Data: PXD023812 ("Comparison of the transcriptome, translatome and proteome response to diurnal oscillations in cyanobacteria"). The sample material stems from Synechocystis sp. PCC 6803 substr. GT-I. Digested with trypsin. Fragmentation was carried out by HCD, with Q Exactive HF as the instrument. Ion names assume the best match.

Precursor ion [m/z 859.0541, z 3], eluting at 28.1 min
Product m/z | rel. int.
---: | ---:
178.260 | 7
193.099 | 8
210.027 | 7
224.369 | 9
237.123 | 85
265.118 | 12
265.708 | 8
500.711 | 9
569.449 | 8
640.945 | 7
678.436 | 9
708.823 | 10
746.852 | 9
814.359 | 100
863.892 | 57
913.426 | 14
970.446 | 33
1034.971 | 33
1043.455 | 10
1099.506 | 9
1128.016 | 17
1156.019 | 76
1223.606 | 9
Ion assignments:
237.123	a2
265.118	b2
814.359	y13++
863.892	y14++
913.426	y15++
970.446	y16++
1034.971	y17++
1043.455	y8
1156.019	y20++
Best candidate: TYGGQENVVPDRTDTYTTNQC(cam)R, probability 0.90
PTMs: carbamidomethylation on C21; Monoisotopic mass: 2574.1405 Da; Error: -0.0 ppm; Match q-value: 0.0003; Protein match: Sll0630 protein (sll0630, P74563); Residues: 90-111